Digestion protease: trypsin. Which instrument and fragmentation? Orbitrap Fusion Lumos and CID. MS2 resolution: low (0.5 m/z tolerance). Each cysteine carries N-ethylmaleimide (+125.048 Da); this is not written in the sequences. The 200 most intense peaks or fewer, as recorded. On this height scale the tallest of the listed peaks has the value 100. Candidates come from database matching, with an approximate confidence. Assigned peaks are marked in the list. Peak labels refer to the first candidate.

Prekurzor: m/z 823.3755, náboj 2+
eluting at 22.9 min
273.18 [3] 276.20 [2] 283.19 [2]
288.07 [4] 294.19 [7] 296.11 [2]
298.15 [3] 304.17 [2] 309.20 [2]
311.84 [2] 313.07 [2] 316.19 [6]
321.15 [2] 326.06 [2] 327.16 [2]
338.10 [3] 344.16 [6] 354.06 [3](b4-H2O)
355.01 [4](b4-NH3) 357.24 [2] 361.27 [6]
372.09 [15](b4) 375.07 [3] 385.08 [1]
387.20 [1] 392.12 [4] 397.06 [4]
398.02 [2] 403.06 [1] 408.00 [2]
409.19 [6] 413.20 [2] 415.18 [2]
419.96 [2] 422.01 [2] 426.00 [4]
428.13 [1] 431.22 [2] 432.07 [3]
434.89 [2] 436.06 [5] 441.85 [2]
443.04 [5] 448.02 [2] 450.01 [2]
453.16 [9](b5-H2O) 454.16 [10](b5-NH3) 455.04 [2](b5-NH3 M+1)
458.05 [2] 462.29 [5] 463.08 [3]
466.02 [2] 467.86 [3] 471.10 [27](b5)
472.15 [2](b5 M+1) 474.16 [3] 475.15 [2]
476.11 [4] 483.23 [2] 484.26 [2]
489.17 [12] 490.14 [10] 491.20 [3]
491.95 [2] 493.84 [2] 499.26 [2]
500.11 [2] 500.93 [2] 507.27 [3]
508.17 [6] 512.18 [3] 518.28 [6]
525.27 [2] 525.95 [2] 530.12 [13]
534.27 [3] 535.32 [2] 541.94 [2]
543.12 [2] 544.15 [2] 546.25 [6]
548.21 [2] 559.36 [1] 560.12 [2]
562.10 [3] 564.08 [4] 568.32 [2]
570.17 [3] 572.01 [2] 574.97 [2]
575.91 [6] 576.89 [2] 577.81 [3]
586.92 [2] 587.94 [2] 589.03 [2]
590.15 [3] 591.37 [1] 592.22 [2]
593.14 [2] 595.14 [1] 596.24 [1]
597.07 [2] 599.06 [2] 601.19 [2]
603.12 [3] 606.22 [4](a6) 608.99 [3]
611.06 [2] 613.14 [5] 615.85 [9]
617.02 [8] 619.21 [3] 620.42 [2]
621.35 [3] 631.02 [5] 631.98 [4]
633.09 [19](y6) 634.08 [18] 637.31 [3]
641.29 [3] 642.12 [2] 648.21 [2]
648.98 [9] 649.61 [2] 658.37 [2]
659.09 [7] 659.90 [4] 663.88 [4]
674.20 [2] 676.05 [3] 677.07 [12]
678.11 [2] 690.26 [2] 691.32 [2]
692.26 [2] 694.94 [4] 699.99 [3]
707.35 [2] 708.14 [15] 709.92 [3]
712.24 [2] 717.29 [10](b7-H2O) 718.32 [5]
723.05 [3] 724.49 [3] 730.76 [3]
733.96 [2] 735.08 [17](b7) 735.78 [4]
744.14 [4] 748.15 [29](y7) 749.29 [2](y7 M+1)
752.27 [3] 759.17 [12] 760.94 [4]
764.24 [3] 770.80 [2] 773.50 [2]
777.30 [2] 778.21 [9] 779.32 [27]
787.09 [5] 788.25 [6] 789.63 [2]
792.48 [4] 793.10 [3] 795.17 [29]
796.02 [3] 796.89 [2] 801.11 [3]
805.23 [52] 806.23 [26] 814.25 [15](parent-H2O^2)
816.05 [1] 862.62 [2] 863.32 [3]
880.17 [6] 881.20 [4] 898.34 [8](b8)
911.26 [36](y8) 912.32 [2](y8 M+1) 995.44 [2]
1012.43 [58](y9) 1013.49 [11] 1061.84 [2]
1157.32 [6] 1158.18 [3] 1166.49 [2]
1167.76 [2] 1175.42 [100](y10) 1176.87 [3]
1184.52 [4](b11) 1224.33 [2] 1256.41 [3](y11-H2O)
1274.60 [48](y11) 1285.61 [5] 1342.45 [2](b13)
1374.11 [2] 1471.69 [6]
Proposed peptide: SANVVYTYDGNTGER
Probability: 99%
Mods: none; Chemical formula: C69H104N20O27; Precursor mass error: -0.9 ppm; Share of listed intensity explained: 38%; Backbone bonds with an ion: 8 of 14; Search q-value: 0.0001; Observed mass: 1644.736 Da; Residues whose order the peaks leave open: S1-V4, G10-N11, T12-G13, E14-R15